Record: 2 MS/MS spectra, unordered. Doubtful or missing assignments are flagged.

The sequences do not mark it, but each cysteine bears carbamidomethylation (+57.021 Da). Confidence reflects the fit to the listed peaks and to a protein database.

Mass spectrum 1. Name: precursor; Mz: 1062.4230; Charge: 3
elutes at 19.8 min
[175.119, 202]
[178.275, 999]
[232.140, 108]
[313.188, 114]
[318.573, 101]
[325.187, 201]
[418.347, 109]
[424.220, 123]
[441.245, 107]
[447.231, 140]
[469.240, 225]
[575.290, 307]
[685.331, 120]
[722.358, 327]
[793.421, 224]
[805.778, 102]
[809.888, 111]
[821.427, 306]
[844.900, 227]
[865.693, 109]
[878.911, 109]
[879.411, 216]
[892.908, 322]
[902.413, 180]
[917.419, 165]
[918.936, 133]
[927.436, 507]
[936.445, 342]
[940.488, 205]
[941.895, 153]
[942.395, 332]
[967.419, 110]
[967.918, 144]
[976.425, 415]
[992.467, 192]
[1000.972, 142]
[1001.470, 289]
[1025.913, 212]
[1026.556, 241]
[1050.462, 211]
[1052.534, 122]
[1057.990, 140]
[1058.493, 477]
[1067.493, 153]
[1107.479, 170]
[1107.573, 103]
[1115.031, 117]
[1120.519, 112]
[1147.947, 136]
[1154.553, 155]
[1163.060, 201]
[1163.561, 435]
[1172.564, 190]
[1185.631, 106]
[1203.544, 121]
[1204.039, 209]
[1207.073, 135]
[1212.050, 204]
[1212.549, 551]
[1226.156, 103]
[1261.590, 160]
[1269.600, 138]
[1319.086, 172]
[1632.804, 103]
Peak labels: 175.119 -> y1, 232.140 -> y2, 313.188 -> b4, 325.187 -> PLN internal, 447.231 -> y4, 469.240 -> b6-H3PO4, 575.290 -> y5, 722.358 -> y6, 793.421 -> b9-H3PO4, 809.888 -> y14-H3PO4²⁺, 821.427 -> y7, 936.445 -> y8, 940.488 -> b10-H3PO4
Shortlist:
#1 AAIGSS(+79.97)PLNFPS(+79.97)S(+79.97)S(+79.97)QRQNSDVFQSQGR	less likely
#2 AAIGSS(+79.97)PLNFPS(+79.97)S(+79.97)SQRQNS(+79.97)DVFQSQGR	less likely
#3 AAIGS(+79.97)SPLNFPS(+79.97)S(+79.97)S(+79.97)QRQNSDVFQSQGR	less likely
#4 AAIGS(+79.97)SPLNFPS(+79.97)S(+79.97)SQRQNS(+79.97)DVFQSQGR	less likely

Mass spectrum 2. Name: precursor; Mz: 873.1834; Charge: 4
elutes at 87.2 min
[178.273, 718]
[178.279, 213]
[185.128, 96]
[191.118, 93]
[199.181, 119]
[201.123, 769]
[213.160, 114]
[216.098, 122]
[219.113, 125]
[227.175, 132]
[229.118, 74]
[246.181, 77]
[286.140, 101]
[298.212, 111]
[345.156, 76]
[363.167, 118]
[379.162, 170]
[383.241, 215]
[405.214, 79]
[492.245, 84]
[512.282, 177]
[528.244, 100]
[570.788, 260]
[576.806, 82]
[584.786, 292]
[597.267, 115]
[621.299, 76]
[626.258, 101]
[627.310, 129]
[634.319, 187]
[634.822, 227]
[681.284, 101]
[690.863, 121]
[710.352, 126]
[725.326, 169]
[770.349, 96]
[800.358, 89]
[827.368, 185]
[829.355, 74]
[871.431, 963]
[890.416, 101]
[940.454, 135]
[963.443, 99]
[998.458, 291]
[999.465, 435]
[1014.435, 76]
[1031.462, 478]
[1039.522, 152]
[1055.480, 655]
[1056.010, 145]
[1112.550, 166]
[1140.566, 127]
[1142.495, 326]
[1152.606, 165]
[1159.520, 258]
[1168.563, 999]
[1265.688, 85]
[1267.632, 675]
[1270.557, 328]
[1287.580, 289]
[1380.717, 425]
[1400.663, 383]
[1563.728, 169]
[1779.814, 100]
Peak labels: 185.128 -> IA internal, 191.118 -> AF-CO internal, 199.181 -> LI-CO internal, 201.123 -> a2, 213.160 -> LV internal, 216.098 -> SQ internal, 219.113 -> AF internal, 227.175 -> LI internal, 229.118 -> b2, 246.181 -> y2, 286.140 -> b3, 298.212 -> LIA internal, 345.156 -> FSQ-H2O internal, 363.167 -> FSQ internal, 379.162 -> SQY internal, 383.241 -> y3, 405.214 -> QYL internal, 492.245 -> SQYL internal, 512.282 -> y4, 528.244 -> b9²⁺, 584.786 -> b10²⁺, 626.258 -> PFDEH internal, 627.310 -> y5, 634.319 -> b11²⁺, 634.822 -> b11²⁺ 13C, 681.284 -> b6, 690.863 -> b12²⁺, 725.326 -> PFDEHV internal, 871.431 -> y7, 963.443 -> y15²⁺, 998.458 -> b8, 1014.435 -> y8-NH3, 1031.462 -> y8, 1055.480 -> b9, 1140.566 -> a10, 1142.495 -> y9-NH3, 1159.520 -> y9, 1168.563 -> b10, 1267.632 -> b11, 1270.557 -> y10-NH3, 1287.580 -> y10, 1380.717 -> b12, 1400.663 -> y11, 1563.728 -> y12
Shortlist:
#1 DLGEEHFK(+42.01)GLVLIAFSQYLQQCPFDEHVK	highly likely
Mods: acetylation on K8 | Formula: C160H237N39O47S | Monoisotopic mass: 3488.7075 Da | Matched intensity: 75% | Backbone bonds with an ion: 19 of 28

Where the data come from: The sample derives from Saccharomyces cerevisiae. Crosslinking mass spectrometry was used to check the 3D organisation of the phosphorylated MCM2-7 double hexamer bound to Sld3-Sld7, especially the flexible Sld3/7 regions, in support of cryo-EM models. A single BS3-crosslinked preparation was digested and fractionated by size exclusion chromatography, and each fraction was analysed by LC-MS/MS, with some fractions injected twice. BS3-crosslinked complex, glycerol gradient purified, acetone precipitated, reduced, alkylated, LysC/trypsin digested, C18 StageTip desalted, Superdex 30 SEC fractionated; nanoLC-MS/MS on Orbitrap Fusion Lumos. Recorded for this sample: run type: fraction series; material: purified MCM2-7 double hexamer-Sld3/Sld7 protein complex; treatment: BS3 crosslinking; dose: 5 mM BS3; extract: tryptic peptides, size exclusion enriched crosslinked peptides; fraction: SEC fraction 5. Digestion of the proteins employed trypsin. The instrument used was Orbitrap Fusion Lumos.